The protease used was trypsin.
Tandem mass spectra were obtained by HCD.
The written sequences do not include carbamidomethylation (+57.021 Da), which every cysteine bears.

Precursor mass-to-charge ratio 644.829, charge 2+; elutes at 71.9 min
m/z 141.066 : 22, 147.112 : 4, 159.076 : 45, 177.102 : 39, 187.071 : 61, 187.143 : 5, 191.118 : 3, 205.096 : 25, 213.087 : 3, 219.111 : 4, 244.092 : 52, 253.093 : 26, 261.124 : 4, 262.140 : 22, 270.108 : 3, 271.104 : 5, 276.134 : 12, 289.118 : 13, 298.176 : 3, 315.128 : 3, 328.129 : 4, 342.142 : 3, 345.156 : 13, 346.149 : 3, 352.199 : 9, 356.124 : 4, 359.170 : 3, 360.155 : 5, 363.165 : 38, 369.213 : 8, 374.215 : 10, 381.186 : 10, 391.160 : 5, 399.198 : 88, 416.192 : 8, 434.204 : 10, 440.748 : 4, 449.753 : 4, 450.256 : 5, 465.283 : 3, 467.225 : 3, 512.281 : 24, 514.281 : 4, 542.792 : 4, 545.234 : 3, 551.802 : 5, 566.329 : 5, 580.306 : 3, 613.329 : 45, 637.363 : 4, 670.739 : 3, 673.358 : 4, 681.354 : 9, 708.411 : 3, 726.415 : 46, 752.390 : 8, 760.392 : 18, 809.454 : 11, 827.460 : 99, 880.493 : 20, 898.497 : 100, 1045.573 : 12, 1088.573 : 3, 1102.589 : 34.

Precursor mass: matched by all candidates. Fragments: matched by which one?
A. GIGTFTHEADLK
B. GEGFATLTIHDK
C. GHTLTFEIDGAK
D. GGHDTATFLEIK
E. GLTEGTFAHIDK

B, namely GEGFATLTIHDK. Matching the b and y ions to the spectrum gives 1 for A, 15 for B, 1 for C, 1 for D and 3 for E.

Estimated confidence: near certain
Annotated peaks: y1 (147.112); y2 (262.140); y3 (399.198); y4 (512.281); y5 (613.329); y6 (726.415); y7 (827.460); y8 (898.497); y8++ (449.753); y9 (1045.573); y10 (1102.589); y10++ (551.802); b2 (187.071); b3 (244.092); b4 (391.160); y3-H2O (381.186); y7-H2O (809.454); y8-H2O (880.493); y8-H2O++ (440.748); y9-H2O++ (514.281); y10-H2O++ (542.792); b6-H2O (545.234); a2 (159.076); a4 (363.165); internal-GF-CO (177.102); internal-FA-CO (191.118); internal-GF (205.096); internal-FA (219.111); internal-HD (253.093); internal-GFA (276.134); internal-TIH (352.199); internal-LTIH (465.283); internal-TIHD (467.225)